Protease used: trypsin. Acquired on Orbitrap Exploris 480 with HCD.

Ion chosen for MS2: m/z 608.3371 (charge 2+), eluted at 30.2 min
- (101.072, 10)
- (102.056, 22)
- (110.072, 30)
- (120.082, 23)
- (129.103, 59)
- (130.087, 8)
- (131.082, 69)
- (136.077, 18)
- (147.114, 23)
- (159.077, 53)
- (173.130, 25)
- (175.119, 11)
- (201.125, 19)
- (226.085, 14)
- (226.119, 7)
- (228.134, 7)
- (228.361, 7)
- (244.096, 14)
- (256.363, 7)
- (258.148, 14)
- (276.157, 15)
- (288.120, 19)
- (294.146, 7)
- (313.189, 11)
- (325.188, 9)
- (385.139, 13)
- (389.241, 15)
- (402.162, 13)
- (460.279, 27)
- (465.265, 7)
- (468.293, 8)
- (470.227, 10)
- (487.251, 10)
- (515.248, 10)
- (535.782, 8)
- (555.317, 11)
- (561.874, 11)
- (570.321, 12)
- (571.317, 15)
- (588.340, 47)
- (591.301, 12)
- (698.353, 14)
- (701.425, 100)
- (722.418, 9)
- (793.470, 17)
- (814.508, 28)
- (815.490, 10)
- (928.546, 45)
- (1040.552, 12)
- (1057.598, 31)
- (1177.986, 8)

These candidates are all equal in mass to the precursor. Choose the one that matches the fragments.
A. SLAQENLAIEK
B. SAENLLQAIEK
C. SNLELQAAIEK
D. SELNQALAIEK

The answer is SAENLLQAIEK, option B. Tally of matched b and y ions: 5 for A, 13 for B, 4 for C and 4 for D.

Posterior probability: 99%
Explained peaks: 101.072 is imm. Q, 102.056 is imm. E, 129.103 is y1-H2O, 130.087 is y1-NH3, 131.082 is a2, 147.114 is y1, 159.077 is b2, 226.085 is int(EN-H2O), 228.134 is int(NL), 244.096 is int(EN), 258.148 is y2-H2O, 276.157 is y2, 288.120 is b3, 313.189 is int(LQA), 385.139 is b4-NH3, 389.241 is y3, 402.162 is b4, 460.279 is y4, 487.251 is a5, 515.248 is b5, 571.317 is y5-NH3, 588.340 is y5, 701.425 is y6, 814.508 is y7, 928.546 is y8, 1057.598 is y9